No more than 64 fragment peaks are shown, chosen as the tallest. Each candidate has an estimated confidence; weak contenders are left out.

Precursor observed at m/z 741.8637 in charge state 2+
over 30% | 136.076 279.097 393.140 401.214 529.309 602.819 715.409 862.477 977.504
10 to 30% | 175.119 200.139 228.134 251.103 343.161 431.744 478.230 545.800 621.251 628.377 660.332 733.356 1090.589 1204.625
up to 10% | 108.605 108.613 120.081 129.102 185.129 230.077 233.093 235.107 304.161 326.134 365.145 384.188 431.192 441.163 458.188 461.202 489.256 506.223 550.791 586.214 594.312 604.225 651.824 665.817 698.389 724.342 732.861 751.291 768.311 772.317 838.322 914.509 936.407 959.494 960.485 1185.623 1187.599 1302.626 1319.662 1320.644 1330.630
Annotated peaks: 175.119 = y1 | 304.161 = y2 | 401.214 = y3 | 529.309 = y4 | 628.377 = y5 | 715.409 = y6 | 862.477 = y7 | 431.744 = y7++ | 977.504 = y8 | 489.256 = y8++ | 1090.589 = y9 | 545.800 = y9++ | 1204.625 = y10 | 602.819 = y10++ | 1319.662 = y11 | 660.332 = y11++ | 279.097 = b2 | 393.140 = b3 | 506.223 = b4 | 621.251 = b5 | 384.188 = y3-NH3 | 698.389 = y6-NH3 | 959.494 = y8-H2O | 960.485 = y8-NH3 | 1187.599 = y10-NH3 | 594.312 = y10-NH3++ | 1302.626 = y11-NH3 | 651.824 = y11-NH3++ | 604.225 = b5-NH3 | 751.291 = b6-NH3 | 838.322 = b7-NH3 | 936.407 = b8-H2O | 251.103 = a2 | 365.145 = a3 | 478.230 = a4 | 732.861 = precursor-H2O++ | 733.356 = precursor-NH3++ | 200.139 = internal NL-CO | 228.134 = internal NL | 230.077 = internal DN | 235.107 = internal FS | 343.161 = internal DNL | 458.188 = internal DNLD | 120.081 = imm(F) | 136.076 = imm(Y)
Top hit: YDNLDFSVKPER (high, 99%)
Mods: none | Elemental formula: C66H99N17O22 | Calculated mass: 1481.7151 Da | Matched intensity: 92% | Backbone bonds with an ion: 11 of 11 | Protein's organism: Paracoccus denitrificans | Measured neutral mass: 1481.713 Da

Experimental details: Sampled organism(s): Paracoccus denitrificans SD1. Recorded for this sample: material: cells. Proteins were subjected to digestion with trypsin. Note that the data were acquired on Orbitrap Exploris 480 with HCD fragmentation.